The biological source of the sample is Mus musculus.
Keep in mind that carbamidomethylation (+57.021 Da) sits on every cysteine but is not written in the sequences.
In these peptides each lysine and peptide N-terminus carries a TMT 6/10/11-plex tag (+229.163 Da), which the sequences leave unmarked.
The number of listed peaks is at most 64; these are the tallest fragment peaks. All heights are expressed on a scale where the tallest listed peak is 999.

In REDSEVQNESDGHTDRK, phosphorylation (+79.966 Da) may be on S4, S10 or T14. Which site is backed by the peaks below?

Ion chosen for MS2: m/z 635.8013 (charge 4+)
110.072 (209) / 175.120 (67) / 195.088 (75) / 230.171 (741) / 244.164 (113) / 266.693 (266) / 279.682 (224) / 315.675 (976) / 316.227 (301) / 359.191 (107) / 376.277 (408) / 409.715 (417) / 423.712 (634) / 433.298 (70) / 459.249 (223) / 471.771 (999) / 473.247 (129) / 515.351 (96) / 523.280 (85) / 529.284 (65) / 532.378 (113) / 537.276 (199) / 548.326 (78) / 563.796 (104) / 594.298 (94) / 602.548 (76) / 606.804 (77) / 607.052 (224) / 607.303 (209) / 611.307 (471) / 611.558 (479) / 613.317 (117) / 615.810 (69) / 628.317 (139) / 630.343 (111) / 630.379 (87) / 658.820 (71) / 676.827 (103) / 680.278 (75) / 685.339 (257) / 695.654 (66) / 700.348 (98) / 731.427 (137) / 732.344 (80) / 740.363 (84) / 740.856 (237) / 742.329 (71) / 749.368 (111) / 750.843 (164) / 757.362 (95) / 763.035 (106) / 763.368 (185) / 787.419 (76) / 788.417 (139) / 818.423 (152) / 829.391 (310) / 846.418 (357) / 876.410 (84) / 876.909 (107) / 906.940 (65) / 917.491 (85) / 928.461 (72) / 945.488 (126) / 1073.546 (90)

The ion evidence from y6++ at 471.771 and y7++ at 529.284 matches a modified S10 and not a modification on T14. Agreement with b5++ at 423.712, b7++ at 537.276 and b5 at 846.418 is found for S10 but not for S4. The site is S10, that is, REDSEVQNES(ph)DGHTDRK.

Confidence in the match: 0.99
Fragment matches: 110.072 [imm H]; 195.088 [internal-GH]; 230.171 [intact tag]; 266.693 [y2++]; 315.675 [b3++]; 359.191 [b4++]; 376.277 [y1]; 423.712 [b5++]; 471.771 [y6++]; 473.247 [b6++]; 515.351 [y2-NH3]; 529.284 [y7++]; 532.378 [y2]; 537.276 [b7++]; 563.796 [y8-H3PO4++]; 594.298 [b8++]; 611.307 [prec-H3PO4++++]; 611.558 [prec-H3PO4++++ iso1]; 613.317 [b3-NH3]; 628.317 [y9-H3PO4++]; 630.343 [b3]; 630.379 [y3-NH3]; 658.820 [b9++]; 685.339 [y10-H3PO4++]; 700.348 [b4-NH3]; 731.427 [y4-NH3]; 749.368 [y11-H3PO4++]; 750.843 [b11-H3PO4++]; 818.423 [a5]; 829.391 [b5-NH3]; 846.418 [b5]; 906.940 [y14-H3PO4++]; 917.491 [a6]; 928.461 [b6-NH3]; 945.488 [b6]; 1073.546 [b7]